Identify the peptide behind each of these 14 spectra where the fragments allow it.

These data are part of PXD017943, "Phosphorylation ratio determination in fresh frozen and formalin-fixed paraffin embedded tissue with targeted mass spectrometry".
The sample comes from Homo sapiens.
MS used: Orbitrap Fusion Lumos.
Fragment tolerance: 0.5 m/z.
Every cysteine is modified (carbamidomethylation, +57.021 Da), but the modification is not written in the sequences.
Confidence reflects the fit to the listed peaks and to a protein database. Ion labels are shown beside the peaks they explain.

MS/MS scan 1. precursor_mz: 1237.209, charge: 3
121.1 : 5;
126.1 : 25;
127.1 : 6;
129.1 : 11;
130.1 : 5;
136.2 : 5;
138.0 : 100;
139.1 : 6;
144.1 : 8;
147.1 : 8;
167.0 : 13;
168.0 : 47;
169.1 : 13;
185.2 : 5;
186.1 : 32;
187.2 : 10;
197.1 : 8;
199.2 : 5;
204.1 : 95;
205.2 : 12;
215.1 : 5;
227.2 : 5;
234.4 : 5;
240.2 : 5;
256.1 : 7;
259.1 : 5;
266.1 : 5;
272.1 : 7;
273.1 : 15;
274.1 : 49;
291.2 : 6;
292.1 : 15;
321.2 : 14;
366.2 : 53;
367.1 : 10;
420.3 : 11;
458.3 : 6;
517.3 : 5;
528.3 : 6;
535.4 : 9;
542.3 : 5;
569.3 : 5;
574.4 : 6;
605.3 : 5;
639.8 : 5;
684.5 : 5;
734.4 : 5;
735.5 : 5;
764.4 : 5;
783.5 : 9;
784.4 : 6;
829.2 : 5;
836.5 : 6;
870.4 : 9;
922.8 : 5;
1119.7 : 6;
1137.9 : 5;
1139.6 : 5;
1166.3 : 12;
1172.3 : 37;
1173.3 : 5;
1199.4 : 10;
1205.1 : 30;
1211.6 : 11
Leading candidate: unassigned
Measured neutral mass: 3708.605 Da

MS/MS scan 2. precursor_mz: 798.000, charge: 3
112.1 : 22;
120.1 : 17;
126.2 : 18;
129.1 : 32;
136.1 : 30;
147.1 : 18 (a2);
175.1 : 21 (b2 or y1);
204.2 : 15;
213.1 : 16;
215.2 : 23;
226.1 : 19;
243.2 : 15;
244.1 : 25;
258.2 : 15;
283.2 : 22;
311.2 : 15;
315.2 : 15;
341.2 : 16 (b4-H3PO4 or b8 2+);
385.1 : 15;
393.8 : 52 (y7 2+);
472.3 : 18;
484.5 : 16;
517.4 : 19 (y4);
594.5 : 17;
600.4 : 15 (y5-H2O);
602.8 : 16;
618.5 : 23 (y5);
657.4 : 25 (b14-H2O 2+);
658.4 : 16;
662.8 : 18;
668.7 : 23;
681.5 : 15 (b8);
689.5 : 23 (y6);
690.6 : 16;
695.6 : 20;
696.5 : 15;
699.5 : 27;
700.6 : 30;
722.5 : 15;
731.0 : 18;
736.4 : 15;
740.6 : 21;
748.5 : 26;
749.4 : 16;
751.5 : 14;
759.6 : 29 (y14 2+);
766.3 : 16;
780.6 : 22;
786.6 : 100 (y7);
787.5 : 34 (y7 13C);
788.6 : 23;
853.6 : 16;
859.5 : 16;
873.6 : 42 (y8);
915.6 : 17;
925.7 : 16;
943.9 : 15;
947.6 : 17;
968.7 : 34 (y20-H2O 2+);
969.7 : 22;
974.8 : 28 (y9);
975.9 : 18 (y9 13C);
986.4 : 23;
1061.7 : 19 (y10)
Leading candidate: SSS[Phospho]PGAGGGHS[Phospho]TSTSTSPATTLQR (0.15); or SSS[Phospho]PGAGGGHSTS[Phospho]TSTSPATTLQR (0.15); or SSS[Phospho]PGAGGGHST[Phospho]STSTSPATTLQR (0.10); or SSS[Phospho]PGAGGGHSTST[Phospho]STSPATTLQR (0.10); or something else (0.50)
The fragments leave the site open.
Measured neutral mass: 2390.978 Da

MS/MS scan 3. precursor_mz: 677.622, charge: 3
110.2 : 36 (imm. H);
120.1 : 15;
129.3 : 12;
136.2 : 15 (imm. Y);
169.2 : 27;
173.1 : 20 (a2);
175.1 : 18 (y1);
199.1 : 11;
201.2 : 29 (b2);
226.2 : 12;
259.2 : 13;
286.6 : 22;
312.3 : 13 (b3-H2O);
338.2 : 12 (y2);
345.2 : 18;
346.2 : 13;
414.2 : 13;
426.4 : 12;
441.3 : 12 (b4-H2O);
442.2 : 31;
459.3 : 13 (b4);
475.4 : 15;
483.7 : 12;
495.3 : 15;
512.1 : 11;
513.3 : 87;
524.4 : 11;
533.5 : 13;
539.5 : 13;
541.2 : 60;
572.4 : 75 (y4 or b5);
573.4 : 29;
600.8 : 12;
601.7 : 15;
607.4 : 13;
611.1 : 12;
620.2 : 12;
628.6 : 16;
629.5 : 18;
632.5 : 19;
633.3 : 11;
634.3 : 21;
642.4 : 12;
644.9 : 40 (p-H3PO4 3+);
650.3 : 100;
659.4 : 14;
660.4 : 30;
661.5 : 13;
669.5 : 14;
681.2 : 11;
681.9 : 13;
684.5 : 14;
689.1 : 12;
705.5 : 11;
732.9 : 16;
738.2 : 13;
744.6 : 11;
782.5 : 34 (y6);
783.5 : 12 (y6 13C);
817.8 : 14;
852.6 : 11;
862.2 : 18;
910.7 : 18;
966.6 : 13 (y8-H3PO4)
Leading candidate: ISEELT[Phospho]DVDS[Phospho]PLPHYR (0.98)
PTMs: phosphorylation on T6 and phosphorylation on S10 | Monoisotopic mass: 2029.8435 Da | Matched intensity: 26% | Measured neutral mass: 2029.844 Da

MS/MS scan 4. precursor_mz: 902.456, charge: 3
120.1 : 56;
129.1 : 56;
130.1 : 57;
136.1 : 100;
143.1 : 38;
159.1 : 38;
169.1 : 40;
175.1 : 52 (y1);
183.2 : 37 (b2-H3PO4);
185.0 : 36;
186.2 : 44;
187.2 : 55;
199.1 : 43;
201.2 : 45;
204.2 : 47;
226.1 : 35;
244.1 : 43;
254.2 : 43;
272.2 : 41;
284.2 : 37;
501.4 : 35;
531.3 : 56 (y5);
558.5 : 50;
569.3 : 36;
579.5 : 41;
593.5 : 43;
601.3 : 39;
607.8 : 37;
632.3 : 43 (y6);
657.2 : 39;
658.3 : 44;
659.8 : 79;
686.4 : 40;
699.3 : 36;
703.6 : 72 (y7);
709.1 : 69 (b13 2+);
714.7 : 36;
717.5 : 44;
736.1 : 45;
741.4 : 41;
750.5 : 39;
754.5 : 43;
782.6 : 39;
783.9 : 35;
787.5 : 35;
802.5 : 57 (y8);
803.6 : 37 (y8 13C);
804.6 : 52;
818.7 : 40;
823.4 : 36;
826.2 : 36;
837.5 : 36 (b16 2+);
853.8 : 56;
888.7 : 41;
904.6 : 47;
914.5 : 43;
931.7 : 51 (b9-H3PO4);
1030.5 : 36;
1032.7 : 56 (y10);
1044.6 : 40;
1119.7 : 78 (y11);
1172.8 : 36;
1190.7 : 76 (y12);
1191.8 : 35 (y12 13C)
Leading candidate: S[Phospho]IHNLGTILTTNAVASETVATGEGLR (0.80); or SIHNLGT[Phospho]ILTTNAVASETVATGEGLR (0.15)
The fragments leave the site open.
Measured neutral mass: 2704.346 Da

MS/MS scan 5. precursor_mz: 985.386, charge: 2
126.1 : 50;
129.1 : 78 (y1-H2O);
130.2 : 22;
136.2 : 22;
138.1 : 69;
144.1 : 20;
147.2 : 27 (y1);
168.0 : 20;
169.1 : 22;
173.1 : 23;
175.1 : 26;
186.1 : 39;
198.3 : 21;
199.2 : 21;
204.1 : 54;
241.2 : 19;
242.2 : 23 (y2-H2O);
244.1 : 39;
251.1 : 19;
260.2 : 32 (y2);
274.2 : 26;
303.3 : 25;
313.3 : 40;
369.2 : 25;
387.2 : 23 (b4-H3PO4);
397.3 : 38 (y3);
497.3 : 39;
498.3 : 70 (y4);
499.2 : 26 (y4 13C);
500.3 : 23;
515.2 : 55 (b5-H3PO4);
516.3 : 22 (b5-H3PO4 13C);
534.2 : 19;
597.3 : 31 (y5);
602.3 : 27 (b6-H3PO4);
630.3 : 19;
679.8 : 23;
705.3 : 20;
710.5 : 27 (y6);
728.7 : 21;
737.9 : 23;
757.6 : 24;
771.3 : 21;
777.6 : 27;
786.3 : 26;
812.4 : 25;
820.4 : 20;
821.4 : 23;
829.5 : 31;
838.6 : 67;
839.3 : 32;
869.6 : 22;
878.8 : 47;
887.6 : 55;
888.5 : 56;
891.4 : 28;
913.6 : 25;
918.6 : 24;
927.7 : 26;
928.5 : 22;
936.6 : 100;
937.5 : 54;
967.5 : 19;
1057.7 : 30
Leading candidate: S[Phospho]DDSKSS[Phospho]S[Phospho]PELVTHLK (0.50); or SDDS[Phospho]KSS[Phospho]S[Phospho]PELVTHLK (0.15); or S[Phospho]DDSKS[Phospho]SS[Phospho]PELVTHLK (0.15); or SDDSKS[Phospho]S[Phospho]S[Phospho]PELVTHLK (0.10)
The fragments leave the site open.
Measured neutral mass: 1968.757 Da

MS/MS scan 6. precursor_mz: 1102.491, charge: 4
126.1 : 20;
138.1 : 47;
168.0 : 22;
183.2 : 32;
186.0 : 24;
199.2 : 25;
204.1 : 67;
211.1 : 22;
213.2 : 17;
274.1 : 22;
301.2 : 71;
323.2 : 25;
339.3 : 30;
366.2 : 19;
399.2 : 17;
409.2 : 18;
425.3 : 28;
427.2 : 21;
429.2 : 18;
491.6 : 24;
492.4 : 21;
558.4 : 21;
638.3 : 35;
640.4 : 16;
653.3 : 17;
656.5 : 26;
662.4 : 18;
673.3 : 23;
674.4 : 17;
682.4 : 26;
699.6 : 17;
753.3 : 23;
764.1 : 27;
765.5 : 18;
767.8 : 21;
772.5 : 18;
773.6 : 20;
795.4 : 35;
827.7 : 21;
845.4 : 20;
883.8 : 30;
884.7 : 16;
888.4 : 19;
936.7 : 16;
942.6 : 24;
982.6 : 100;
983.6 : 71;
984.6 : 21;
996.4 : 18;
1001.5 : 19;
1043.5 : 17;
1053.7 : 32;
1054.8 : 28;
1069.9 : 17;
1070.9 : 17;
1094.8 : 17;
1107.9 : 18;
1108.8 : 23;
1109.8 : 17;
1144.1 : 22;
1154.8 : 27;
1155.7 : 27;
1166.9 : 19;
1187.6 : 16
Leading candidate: unidentified
Measured neutral mass: 4405.935 Da

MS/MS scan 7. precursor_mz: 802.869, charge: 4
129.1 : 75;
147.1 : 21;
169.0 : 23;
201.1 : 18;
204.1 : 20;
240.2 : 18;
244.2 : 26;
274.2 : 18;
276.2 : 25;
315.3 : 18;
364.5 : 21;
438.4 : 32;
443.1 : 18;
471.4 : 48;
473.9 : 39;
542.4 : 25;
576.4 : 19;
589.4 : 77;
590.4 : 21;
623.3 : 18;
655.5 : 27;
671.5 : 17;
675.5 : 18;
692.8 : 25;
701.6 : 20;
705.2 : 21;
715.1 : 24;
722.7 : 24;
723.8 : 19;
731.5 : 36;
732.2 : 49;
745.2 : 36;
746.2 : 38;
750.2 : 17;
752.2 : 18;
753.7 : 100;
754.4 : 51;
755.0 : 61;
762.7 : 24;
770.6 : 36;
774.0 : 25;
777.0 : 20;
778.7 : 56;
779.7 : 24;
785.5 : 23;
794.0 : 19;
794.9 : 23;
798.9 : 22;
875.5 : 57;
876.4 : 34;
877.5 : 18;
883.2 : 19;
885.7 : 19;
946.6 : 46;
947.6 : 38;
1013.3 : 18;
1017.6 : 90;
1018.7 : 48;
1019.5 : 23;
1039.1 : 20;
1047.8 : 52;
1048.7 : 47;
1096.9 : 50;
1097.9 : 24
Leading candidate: none found
Measured neutral mass: 3207.447 Da

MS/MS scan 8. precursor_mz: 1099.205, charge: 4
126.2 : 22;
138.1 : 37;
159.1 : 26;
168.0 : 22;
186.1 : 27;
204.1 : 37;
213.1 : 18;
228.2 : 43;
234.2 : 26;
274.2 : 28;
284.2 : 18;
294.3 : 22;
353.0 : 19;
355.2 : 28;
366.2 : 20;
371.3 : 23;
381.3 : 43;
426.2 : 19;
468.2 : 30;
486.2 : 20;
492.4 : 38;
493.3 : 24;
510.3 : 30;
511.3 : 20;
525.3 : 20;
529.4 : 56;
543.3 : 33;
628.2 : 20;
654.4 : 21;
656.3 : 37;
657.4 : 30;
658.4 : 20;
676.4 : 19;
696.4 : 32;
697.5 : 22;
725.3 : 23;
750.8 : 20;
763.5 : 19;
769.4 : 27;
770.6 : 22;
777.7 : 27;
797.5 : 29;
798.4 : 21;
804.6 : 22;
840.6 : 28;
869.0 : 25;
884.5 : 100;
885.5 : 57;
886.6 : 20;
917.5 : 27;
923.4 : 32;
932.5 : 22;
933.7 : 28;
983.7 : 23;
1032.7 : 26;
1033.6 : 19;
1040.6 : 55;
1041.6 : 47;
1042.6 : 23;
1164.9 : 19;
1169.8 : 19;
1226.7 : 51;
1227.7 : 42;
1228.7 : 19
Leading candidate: no confident match
Measured neutral mass: 4392.791 Da

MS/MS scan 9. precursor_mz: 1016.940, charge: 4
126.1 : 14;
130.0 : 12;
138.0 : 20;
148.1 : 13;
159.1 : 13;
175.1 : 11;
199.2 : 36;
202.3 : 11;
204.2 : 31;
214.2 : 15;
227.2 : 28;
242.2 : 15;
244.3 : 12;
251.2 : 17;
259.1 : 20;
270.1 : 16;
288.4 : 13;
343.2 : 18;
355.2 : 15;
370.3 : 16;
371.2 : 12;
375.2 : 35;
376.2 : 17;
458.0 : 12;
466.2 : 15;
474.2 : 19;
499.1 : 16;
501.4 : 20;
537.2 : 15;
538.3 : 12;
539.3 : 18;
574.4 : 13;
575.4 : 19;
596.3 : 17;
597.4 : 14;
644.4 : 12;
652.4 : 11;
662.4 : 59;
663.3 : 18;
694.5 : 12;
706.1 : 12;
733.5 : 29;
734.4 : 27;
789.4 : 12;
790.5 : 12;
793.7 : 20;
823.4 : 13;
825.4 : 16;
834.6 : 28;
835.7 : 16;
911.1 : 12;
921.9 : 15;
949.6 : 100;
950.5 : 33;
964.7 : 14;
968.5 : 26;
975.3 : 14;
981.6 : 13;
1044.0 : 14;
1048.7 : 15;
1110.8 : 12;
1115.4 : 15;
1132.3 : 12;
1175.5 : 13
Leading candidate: unassigned
Measured neutral mass: 4063.731 Da

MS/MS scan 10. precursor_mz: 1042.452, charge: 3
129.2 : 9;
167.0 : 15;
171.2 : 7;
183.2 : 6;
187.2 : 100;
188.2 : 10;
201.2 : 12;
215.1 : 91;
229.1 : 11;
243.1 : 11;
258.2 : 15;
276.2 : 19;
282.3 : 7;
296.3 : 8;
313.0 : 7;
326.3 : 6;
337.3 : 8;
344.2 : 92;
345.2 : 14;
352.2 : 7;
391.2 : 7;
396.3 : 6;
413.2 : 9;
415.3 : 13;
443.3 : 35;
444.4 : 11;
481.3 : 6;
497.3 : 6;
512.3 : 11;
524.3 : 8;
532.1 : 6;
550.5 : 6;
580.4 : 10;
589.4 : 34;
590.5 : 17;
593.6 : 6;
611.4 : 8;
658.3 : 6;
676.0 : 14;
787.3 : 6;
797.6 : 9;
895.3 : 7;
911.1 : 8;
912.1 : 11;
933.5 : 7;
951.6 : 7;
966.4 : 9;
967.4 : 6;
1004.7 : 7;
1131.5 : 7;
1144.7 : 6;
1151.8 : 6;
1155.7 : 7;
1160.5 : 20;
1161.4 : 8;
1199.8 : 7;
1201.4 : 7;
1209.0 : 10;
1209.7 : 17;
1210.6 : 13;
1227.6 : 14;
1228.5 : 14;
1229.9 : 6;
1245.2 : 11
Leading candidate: no peptide assigned
Measured neutral mass: 3124.334 Da

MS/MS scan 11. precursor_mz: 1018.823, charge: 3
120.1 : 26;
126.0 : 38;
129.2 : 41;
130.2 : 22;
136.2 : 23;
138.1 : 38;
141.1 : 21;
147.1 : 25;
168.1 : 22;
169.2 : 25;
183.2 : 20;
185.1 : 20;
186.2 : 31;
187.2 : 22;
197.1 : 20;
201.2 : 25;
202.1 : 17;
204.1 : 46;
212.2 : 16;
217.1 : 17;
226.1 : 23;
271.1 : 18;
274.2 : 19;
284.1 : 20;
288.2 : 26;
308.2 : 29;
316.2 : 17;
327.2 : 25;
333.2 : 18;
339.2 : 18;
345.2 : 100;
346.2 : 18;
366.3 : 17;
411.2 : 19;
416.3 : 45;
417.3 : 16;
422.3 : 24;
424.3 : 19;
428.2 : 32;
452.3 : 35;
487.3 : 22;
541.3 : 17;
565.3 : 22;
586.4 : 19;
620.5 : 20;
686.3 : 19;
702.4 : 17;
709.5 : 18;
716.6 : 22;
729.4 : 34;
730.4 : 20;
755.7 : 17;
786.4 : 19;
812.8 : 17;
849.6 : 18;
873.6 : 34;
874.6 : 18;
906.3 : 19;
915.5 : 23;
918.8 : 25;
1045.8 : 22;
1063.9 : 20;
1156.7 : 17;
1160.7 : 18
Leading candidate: unknown
Measured neutral mass: 3053.447 Da

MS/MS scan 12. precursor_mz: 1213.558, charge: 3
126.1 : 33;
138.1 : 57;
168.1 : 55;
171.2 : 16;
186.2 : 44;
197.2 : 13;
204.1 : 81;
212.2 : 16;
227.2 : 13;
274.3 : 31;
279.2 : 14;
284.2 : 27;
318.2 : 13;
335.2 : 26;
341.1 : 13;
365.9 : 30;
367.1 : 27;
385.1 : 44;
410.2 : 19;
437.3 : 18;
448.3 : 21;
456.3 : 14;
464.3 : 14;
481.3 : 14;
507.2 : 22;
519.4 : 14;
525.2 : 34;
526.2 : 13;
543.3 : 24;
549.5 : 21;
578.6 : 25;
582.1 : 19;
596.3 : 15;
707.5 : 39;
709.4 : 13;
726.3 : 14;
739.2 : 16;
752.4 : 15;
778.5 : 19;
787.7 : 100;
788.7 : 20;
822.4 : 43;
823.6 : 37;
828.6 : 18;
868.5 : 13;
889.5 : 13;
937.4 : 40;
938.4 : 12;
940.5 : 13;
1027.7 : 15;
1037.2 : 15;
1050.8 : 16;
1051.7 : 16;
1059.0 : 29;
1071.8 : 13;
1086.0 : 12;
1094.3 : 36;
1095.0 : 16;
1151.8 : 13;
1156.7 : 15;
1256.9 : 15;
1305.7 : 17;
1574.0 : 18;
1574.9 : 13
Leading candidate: unassigned
Measured neutral mass: 3637.652 Da

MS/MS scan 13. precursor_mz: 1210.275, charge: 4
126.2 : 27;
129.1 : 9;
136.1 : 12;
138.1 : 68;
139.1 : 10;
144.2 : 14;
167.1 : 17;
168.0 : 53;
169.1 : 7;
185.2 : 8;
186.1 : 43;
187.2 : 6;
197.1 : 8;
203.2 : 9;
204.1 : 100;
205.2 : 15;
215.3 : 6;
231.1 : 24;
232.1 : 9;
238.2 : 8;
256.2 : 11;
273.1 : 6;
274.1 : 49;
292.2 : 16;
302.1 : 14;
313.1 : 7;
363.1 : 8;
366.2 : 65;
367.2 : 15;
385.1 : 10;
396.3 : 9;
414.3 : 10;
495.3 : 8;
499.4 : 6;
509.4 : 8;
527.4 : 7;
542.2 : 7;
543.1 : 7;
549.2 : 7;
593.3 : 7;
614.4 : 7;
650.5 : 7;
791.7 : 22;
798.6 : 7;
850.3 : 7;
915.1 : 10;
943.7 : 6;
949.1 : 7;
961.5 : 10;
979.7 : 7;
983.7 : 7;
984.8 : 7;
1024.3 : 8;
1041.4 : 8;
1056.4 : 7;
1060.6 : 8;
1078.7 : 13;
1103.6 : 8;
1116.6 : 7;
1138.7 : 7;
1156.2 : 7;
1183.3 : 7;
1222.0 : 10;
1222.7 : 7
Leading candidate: not identified
Measured neutral mass: 4837.071 Da

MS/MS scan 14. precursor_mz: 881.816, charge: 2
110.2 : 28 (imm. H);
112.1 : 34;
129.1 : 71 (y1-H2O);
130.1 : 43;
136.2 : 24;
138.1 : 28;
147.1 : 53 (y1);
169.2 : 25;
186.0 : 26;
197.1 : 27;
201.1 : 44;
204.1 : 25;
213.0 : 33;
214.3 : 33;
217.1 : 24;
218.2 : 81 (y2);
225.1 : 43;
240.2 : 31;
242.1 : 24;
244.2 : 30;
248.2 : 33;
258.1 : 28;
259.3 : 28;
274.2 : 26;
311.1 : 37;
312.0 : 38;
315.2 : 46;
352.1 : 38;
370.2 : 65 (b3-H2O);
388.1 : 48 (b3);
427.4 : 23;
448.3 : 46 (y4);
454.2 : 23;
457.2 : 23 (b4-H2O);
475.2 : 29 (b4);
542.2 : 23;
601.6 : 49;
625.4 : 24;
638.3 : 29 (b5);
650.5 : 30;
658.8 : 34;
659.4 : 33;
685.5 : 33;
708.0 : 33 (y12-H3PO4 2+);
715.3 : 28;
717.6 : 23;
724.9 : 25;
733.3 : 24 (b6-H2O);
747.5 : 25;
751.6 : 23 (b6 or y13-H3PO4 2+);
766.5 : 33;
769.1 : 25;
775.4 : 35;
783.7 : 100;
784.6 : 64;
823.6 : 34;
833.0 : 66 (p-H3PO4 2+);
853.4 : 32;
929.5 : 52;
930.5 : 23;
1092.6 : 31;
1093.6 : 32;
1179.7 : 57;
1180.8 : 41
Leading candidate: YSHSYLS[Phospho]DS[Phospho]DTEAK (0.55); or YSHS[Phospho]YLS[Phospho]DSDTEAK (0.30); or YSHSY[Phospho]LS[Phospho]DSDTEAK (0.05)
The fragments leave the site open.
Measured neutral mass: 1761.617 Da